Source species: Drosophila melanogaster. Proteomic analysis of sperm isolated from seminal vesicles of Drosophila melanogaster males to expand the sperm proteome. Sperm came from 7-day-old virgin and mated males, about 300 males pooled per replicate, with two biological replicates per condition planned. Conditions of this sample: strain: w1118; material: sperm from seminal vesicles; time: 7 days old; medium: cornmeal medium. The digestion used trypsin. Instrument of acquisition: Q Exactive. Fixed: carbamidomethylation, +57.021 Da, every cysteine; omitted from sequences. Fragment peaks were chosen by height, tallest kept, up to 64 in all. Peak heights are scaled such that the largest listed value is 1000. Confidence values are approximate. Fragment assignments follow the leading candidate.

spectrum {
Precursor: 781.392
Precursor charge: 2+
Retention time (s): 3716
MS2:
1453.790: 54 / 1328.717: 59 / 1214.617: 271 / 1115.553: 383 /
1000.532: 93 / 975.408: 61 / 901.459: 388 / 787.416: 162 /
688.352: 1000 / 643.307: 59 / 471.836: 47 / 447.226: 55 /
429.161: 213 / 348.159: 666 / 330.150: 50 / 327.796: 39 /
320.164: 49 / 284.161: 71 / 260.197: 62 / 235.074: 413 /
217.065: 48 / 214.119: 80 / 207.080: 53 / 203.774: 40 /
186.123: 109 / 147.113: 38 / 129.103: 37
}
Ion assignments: y1 = 147.113, y2 = 260.197, y6 = 688.352, y7 = 787.416, y8 = 901.459, y9 = 1000.532, y10 = 1115.553, y11 = 1214.617, b2 = 235.074, b3 = 348.159, b4 = 447.226, y1-18 = 129.103, b2-18 = 217.065, b3-64 = 284.161, b3-18 = 330.150, b6-18 = 643.307, a2 = 207.080, a3 = 320.164, int(VN-28) = 186.123, int(VN) = 214.119, int(PSED) = 429.161
Peptide candidates:
* M(+15.99)SLVDVNVPSEDIK [99%]
Calculated mass: 1560.7705 Da | Matched intensity: 93% | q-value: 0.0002 | From protein: Dynein heavy chain at 62B (Dhc62B, Q7KVA7) | Protein positions: 2451-2464 | Measured neutral mass: 1560.769 Da